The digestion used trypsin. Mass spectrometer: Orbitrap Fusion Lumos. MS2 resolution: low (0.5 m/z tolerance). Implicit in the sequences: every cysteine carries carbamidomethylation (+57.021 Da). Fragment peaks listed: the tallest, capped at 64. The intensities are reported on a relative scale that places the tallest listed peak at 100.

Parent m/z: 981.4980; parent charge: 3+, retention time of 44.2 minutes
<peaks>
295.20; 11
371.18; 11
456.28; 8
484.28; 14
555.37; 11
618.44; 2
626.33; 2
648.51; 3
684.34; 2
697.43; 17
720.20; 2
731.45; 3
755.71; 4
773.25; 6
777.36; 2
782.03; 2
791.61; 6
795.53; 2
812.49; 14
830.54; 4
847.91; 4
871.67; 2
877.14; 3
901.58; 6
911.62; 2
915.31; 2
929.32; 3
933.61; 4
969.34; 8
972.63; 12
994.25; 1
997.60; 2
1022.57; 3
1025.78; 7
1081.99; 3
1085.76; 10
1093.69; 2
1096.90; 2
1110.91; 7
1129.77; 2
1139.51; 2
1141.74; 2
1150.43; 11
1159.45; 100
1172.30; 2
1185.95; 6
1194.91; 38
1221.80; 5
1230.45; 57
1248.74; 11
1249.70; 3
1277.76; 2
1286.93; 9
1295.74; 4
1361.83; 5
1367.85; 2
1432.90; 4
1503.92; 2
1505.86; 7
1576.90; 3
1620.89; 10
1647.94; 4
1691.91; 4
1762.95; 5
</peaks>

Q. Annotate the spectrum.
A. 697.43 = y(6), 812.49 = y(7) +D, 1139.51 = y(10) +LVD, 1295.74 = y(11) +R, 648.51 = y(11)^2, 877.14 = y(15)^2, 933.61 = y(16)^2 +L, 969.34 = y(17)^2 +A, 1025.78 = y(18)^2 +L, 1081.99 = y(19)^2 +L, 1110.91 = y(20)^2 +G, 1159.45 = y(21)^2 +P, 773.25 = y(21)^3, 1194.91 = y(22)^2 +A, 1230.45 = y(23)^2 +A, 1286.93 = y(24)^2 +I, 371.18 = b(4), 484.28 = b(5) +I, 555.37 = b(6) +A, 626.33 = b(7) +A, 1647.94 = b(17), 1150.43 = y(21)-18^2, 456.28 = a(5)

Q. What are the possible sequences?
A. (-17.03)-QAGMIAAPGLLALENVDRLVDDHANAER, probability 0.99

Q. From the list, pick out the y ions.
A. y6, y7, y10, y11, y15, y16, y17, y18, y19, y20, y21, y22, y23 and y24.

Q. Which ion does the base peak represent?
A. At m/z 1159.45 the ion is y(21)^2, which denotes the last 21 residues (PGLLALENVDRLVDDHANAER), charge 2+.

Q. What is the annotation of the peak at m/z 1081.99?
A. Assignment for m/z 1081.99: y(19)^2, i.e. the last 19 residues (LLALENVDRLVDDHANAER), charge 2+.